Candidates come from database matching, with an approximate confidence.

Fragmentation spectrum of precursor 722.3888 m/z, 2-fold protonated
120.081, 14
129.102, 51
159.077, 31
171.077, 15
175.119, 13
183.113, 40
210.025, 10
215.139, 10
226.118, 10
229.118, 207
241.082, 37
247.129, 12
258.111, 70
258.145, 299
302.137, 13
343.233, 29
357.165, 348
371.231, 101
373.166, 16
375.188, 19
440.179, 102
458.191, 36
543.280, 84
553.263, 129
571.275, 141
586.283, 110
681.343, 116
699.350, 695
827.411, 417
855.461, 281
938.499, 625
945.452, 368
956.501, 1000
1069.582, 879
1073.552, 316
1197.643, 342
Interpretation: TGVLKPGSDTLQEV - 99%
Modified residues: none | Precursor error: +1.0 ppm | From protein: Chymase (CMA1, P23946) | Observed mass: 1442.763 Da | Order taken from the database: T1-G2, P6-D9, E13-V14
Ions assigned:
  159.077 b2
  215.139 int. TL
  229.118 y2-H2O
  247.129 y2
  258.111 int. QE
  258.145 b3
  343.233 a4
  371.231 b4
  375.188 y3
  458.191 int. PGSDT
  571.275 int. PGSDTL
  855.461 b9
  938.499 b10-H2O
  945.452 y9
  956.501 b10
  1069.582 b11
  1073.552 y10
  1197.643 b12

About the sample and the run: The sample material stems from Homo sapiens. Decellularized tissue sections; ECM enriched, solubilized in 8 M urea, reduced, alkylated, Lys-C and trypsin digested; label-free nanoUPLC-MS/MS (Orbitrap), Mascot search. Conditions of this sample: clinical group: ovarian cancer metastasis; extract: ECM enrichment, urea solubilization, trypsin digest. The digestion used trypsin. Instrument | Q Exactive.